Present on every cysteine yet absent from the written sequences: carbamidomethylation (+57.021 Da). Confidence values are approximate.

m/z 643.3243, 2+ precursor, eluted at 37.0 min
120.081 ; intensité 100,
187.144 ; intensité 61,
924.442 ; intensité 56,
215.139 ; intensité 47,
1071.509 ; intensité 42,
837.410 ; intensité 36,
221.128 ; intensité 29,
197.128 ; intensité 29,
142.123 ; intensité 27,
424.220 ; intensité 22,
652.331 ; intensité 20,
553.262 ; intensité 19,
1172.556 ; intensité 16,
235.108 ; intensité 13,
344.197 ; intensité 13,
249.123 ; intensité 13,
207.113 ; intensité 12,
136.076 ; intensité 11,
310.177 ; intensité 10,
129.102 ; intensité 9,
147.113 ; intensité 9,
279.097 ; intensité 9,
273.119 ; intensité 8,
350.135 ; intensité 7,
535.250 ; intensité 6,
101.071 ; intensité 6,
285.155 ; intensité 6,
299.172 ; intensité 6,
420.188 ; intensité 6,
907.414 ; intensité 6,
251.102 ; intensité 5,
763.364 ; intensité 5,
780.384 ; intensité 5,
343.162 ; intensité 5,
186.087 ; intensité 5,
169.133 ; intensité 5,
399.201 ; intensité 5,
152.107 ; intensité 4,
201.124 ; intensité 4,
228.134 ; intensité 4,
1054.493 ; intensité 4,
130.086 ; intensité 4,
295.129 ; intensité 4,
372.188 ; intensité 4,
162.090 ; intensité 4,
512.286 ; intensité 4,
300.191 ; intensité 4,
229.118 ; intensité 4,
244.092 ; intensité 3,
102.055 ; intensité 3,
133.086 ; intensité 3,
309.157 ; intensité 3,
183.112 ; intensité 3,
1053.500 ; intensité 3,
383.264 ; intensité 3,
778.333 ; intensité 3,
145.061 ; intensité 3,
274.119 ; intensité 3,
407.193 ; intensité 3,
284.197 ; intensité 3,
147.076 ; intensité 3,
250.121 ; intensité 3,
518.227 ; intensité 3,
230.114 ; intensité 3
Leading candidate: ITFSGQVENYK 0.99
Chemical formula: C58H88N14O19
Theoretical neutral mass: 1284.6350 Da
Mass error: -0.8 ppm
Intensity explained: 85%
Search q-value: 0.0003
Annotated peaks:
mz,ion
101.071,immonium Q
102.055,immonium E
120.081,immonium F
129.102,y1-18
130.086,y1-17
136.076,immonium Y
145.061,internal SG
147.113,y1
186.087,internal GQ
187.144,a2
197.128,b2-18
201.124,internal VE-28
207.113,internal FS-28
215.139,b2
221.128,internal TF-28
228.134,internal QV
229.118,internal VE
235.108,internal FS
244.092,internal EN
249.123,internal TF
273.119,internal SGQ
285.155,internal GQV
310.177,y2
343.162,internal VEN
344.197,b3-18
372.188,internal SGQV
407.193,y3-17
420.188,internal FSGQ
424.220,y3
535.250,y4-18
553.262,y4
652.331,y5
763.364,y6-17
780.384,y6
837.410,y7
907.414,y8-17
924.442,y8
1053.500,y9-18
1054.493,y9-17
1071.509,y9
1172.556,y10

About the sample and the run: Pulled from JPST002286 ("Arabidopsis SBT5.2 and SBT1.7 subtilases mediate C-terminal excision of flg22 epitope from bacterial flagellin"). Sample conditions: organism: Arabidopsis thaliana; strain: Columbia; material: leaf apoplastic fluid; genotype: wild type; extract: Lys-C/trypsin digest. Protein cleavage by trypsin. How were the spectra acquired? On Q Exactive, using HCD.